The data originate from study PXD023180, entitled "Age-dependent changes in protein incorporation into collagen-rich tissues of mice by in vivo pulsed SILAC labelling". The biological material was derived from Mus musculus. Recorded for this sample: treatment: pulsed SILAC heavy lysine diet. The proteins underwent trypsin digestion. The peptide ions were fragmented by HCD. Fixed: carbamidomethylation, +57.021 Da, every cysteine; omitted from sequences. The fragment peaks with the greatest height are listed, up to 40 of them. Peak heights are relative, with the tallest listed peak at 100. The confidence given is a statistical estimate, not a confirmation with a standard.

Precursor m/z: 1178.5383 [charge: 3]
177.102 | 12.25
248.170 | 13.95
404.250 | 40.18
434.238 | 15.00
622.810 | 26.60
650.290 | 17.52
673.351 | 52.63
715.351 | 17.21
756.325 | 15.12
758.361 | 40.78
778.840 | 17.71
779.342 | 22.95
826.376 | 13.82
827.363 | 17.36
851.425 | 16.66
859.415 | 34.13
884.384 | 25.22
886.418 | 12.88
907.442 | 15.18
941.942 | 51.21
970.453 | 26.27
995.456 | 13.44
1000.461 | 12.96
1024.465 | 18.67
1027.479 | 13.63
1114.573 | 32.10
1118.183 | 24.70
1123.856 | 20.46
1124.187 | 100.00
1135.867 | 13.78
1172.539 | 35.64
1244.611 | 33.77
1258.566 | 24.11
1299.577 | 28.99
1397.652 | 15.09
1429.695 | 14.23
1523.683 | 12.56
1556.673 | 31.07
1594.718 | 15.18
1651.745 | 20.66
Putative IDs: none found